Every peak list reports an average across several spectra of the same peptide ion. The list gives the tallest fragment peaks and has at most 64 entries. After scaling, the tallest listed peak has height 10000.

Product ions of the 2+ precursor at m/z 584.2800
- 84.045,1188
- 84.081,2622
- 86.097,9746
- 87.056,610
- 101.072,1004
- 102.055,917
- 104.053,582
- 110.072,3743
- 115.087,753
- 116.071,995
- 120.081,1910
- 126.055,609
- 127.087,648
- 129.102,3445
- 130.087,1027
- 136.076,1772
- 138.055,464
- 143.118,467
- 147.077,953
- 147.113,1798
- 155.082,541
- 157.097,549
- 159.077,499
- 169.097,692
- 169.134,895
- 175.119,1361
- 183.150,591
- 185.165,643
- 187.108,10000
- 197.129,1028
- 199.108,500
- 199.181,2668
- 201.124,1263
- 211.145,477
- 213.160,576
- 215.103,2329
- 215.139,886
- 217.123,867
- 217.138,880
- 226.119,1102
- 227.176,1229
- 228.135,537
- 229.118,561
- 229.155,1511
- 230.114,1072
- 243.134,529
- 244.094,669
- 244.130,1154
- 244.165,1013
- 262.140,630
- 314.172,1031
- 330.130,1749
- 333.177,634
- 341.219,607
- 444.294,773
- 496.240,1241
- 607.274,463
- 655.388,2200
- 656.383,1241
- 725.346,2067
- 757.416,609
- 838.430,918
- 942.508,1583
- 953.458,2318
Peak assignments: {"y_1 +K": 147.113, "y_2 +D": 262.140, "y_3 +A": 333.177, "y_4 +Y": 496.240, "y_6 +TQ": 725.346, "y_7 +L": 838.430, "y_8 +D": 953.458, "b_2 +DV": 215.103, "b_3 +D": 330.130, "y_1-H2O": 129.102, "y_1-NH3": 130.087, "y_2-H2O": 244.130, "y_5-NH3": 607.274, "a_2": 187.108, "internal LT-H2O": 197.129, "internal DL-CO": 201.124, "internal LT": 215.139, "internal DL": 229.118, "internal TQ": 230.114, "Imm-Q-NH3": 84.045, "Imm-K-NH3": 84.081, "Imm-L/I": 86.097, "Imm-Q": 101.072, "Imm-Y": 136.076}
Sequences that fit:
  DVDLTQYADK [high]
Theoretical neutral mass: 1166.5455 Da | Intensity explained: 57% | Species: Escherichia coli

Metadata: This one is from Escherichia coli. The technique used to fragment the peptides was HCD.